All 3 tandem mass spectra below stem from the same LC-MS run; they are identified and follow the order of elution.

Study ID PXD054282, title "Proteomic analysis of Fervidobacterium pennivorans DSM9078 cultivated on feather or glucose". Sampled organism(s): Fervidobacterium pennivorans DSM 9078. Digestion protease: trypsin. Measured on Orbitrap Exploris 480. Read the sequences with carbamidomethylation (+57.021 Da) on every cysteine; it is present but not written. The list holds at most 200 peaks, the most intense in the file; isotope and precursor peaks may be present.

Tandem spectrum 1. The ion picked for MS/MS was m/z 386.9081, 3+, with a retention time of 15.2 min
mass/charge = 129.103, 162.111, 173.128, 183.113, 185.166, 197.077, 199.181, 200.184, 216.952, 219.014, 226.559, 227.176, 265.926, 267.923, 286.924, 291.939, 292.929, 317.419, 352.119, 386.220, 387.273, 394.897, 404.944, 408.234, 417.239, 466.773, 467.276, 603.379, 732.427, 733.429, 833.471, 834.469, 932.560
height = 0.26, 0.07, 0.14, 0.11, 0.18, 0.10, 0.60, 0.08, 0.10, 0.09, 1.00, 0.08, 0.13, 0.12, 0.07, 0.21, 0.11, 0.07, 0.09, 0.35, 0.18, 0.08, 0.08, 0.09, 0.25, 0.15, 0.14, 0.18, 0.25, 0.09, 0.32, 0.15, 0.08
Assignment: LIVTEEAKKK, probability 90%
Chemical formula: C52H95N13O16 | Calculated monoisotopic mass: 1157.7020 Da | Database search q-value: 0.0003 | Observed mass: 1157.702 Da
Fragment assignments: 129.103 [y1-H2O], 199.181 [a2], 200.184 [a2+i], 227.176 [b2], 408.234 [y7-H2O^2], 417.239 [y7^2], 466.773 [y8^2], 467.276 [y8^2+i], 603.379 [y5], 732.427 [y6], 733.429 [y6+i], 833.471 [y7], 834.469 [y7+i]

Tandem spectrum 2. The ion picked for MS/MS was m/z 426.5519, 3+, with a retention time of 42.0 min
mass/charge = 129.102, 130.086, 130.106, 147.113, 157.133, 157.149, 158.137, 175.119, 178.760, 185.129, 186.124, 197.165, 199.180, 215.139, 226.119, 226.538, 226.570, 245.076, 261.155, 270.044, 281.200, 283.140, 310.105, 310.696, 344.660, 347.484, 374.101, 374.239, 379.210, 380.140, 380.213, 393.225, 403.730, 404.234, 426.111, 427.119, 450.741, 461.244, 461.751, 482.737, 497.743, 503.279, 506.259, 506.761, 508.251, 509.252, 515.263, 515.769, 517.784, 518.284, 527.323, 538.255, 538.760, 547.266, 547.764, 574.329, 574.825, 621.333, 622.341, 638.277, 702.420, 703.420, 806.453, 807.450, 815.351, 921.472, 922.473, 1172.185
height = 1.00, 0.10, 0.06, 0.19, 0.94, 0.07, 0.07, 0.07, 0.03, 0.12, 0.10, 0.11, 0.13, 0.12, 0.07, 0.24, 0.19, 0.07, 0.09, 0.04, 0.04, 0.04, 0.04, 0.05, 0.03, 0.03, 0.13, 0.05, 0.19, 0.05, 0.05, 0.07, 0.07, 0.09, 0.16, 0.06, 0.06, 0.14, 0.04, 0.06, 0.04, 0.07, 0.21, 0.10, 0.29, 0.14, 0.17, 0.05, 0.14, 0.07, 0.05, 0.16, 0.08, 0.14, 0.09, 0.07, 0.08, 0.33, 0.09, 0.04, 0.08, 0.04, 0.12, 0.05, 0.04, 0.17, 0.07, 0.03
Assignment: AIEDM(+15.99)AKELNK, probability 99%
Chemical formula: C53H92N14O20S | Calculated monoisotopic mass: 1276.6333 Da | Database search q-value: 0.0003 | Observed mass: 1276.634 Da
Fragment assignments: 129.102 [y1-H2O], 130.086 [y1-NH3], 130.106 [y1-H2O+i], 147.113 [y1], 157.133 [a2], 158.137 [a2+i], 185.129 [b2], 261.155 [y2], 374.239 [y3], 450.741 [y8-CH4SO^2], 482.737 [y8^2], 503.279 [y4], 515.263 [y9-CH4SO^2], 515.769 [y9-CH4SO^2+i], 538.255 [y9-H2O^2], 538.760 [y9-H2O^2+i], 547.266 [y9^2], 547.764 [y9^2+i], 702.420 [y6], 703.420 [y6+i]
Another precursor seems to contribute: KLLDGKLEGFR (3+), giving 175.119 [y1], 379.210 [y3], 508.251 [y4], 621.333 [y5], 806.453 [y7], 921.472 [y8]

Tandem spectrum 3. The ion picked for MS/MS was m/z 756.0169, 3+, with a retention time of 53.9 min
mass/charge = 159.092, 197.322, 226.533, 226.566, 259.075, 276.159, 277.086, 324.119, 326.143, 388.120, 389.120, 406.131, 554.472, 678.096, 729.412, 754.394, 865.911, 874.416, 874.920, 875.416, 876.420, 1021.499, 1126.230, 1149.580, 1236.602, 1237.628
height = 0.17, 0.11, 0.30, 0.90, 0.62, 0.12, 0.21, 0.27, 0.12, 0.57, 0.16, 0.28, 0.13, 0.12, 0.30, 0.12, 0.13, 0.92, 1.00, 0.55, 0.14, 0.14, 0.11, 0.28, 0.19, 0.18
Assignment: EM(+15.99)EIPGGNWSGAYEPEKVEK, probability 90%
Chemical formula: C99H148N24O35S | Calculated monoisotopic mass: 2265.0260 Da | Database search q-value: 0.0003 | Observed mass: 2265.029 Da
Fragment assignments: 159.092 [imm W], 259.075 [b2-H2O], 276.159 [y2], 277.086 [b2], 388.120 [b3-H2O], 389.120 [b3-H2O+i], 406.131 [b3], 729.412 [y6], 865.911 [y16-NH3^2], 874.416 [y16^2], 874.920 [y16^2+i], 875.416 [y16^2+2i], 1149.580 [y10], 1236.602 [y11]